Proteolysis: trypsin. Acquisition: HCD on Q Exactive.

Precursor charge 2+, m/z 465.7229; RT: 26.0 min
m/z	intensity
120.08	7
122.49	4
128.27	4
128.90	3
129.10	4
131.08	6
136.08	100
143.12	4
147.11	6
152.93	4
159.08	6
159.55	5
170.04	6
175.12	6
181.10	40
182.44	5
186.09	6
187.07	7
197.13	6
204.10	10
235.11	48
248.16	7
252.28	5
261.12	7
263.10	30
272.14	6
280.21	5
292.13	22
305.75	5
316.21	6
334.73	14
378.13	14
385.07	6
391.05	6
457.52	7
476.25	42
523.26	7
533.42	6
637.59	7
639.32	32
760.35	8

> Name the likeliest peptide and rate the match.
YQYPMTK [highly likely, 95%]

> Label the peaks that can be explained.
y1-H2O (129.10); imm(Y) (136.08); y1 (147.11); y2 (248.16); b2 (292.13); y4 (476.25); y5 (639.32)

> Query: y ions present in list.
y1, y2, y4 and y5.

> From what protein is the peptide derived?
Uncharacterized protein (THSYN_00350, A0A2K8U1W5), residues 148 to 154.

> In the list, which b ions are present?
b2.

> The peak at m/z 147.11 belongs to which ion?
The ion y1 gives the peak at m/z 147.11; it corresponds to the last residue (K), charge 1+.